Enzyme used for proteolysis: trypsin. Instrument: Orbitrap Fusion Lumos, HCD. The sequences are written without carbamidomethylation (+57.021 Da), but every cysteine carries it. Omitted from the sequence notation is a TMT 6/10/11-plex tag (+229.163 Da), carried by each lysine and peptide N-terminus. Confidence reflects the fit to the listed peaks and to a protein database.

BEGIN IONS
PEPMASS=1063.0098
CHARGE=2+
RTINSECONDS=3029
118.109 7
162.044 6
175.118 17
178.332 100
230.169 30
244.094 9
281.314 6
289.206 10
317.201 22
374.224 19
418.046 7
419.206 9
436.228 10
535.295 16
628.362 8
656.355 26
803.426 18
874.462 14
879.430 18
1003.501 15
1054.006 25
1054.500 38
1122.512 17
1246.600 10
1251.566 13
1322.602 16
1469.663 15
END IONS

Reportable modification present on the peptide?
No modifications to list.

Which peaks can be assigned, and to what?
  175.118 y1
  436.228 y3
  535.295 y4
  879.430 y7
  1122.512 y9
  1251.566 y10
  1322.602 y11
  1469.663 y12
  317.201 b1
  374.224 b2
  656.355 b5
  803.426 b6
  874.462 b7
  1003.501 b8
  1246.600 b10
  419.206 y3-NH3
  289.206 a1
  628.362 a5
  1054.006 precursor-H2O^2+
  1054.500 precursor-NH3^2+
  244.094 int EN
  230.169 cleaved tag

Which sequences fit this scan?
1) SGPGQFAENETNEVNFR 0.99